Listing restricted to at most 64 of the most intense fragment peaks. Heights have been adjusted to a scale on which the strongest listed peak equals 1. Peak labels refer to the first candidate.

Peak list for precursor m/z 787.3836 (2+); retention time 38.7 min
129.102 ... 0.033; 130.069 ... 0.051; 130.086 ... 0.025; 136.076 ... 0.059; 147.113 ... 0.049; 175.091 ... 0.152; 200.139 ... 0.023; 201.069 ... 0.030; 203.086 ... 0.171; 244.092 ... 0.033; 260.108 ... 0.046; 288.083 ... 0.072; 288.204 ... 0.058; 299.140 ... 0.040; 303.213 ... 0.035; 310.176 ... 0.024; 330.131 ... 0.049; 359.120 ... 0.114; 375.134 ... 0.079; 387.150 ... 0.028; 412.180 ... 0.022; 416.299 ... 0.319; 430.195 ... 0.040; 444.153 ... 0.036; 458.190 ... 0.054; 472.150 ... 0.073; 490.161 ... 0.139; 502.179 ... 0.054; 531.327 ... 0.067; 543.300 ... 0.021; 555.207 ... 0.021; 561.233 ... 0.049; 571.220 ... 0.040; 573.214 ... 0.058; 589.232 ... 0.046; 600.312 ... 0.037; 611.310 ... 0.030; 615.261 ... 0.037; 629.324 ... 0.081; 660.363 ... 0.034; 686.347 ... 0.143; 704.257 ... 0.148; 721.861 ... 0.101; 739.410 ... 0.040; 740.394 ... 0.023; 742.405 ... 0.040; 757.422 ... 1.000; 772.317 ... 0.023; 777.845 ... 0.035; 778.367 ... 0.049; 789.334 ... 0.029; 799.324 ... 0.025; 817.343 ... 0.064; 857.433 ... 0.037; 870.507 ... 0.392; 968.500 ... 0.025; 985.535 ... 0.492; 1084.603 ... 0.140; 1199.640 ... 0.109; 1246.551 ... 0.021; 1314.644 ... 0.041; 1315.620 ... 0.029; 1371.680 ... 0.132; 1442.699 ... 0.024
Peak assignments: {"y1 +K": 147.113, "y2 +R": 303.213, "y3 +L": 416.299, "y4 +D": 531.327, "y5 +E": 660.363, "y6 +P": 757.422, "y7 +L": 870.507, "y8 +D": 985.535, "y9 +V": 1084.603, "y10 +D": 1199.640, "y10(2+)": 600.312, "y12 +GD": 1371.680, "y12(2+)": 686.347, "y13(2+) +A": 721.861, "b2 +MA": 203.086, "b3 +G": 260.108, "b4 +D": 375.134, "b5 +D": 490.161, "b6 +V": 589.232, "b7 +D": 704.257, "b8 +L": 817.343, "y1-H2O": 129.102, "y1-NH3": 130.086, "y6-H2O": 739.410, "y6-NH3": 740.394, "y8-NH3": 968.500, "b5-H2O": 472.150, "b6-H2O": 571.220, "b8-H2O": 799.324, "a2": 175.091, "a6": 561.233, "int AGD": 244.092, "int GDD": 288.083, "int DDV": 330.131, "int AGDD": 359.120, "int GDDV": 387.150}
Candidate peptides:
1. MAGDDVDLPEDLRK (99%)
Modified residues: none | Elemental formula: C65H108N18O25S | Monoisotopic mass: 1572.7454 Da | Precursor error: +4.6 ppm | Intensity explained: 81% | Bonds covered: 13 of 13 | Protein's organism: Homo sapiens | Precursor neutral mass: 1572.753 Da

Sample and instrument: The origin of the sample is Homo sapiens. Fragmentation was carried out by HCD.